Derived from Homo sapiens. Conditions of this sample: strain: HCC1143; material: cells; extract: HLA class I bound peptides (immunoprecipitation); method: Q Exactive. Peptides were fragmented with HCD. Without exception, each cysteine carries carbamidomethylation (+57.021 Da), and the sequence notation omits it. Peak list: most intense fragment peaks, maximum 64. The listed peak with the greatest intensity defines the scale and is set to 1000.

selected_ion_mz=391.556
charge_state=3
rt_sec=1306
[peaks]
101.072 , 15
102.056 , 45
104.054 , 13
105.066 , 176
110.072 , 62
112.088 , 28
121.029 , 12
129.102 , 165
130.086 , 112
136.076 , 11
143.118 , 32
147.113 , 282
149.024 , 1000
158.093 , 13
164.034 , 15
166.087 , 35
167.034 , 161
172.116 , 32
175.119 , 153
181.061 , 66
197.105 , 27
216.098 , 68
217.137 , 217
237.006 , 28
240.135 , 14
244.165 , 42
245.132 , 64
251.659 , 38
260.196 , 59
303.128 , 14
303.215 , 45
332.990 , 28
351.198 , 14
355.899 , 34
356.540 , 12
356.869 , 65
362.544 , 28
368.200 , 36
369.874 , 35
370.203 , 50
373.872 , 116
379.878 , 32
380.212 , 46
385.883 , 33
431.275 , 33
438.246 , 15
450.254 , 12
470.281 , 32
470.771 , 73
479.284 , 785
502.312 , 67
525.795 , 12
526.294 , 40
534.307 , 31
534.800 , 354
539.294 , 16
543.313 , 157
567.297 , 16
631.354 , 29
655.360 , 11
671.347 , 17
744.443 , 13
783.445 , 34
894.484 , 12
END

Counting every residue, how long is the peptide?
10 amino acid residues.

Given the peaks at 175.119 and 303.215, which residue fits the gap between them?
Gap of 128.096 observed, consistent with residue mass 128.095 for lysine (K).

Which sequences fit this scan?
SQGRLEAQKR (prob. 99%)

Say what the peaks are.
175.119: y1 +R, 303.215: y2 +K, 431.275: y3 +Q, 502.312: y4 +A, 251.659: y4^2, 631.354: y5 +E, 744.443: y6 +L, 479.284: y8^2 +GR, 543.313: y9^2 +Q, 362.544: y9^3, 216.098: b2 +SQ, 671.347: b6, 158.093: y1-17, 470.281: y8-18^2, 470.771: y8-17^2, 534.307: y9-18^2, 534.800: y9-17^2, 385.883: parent-17^3, 101.072: imm Q, 102.056: imm E, 112.088: imm R-17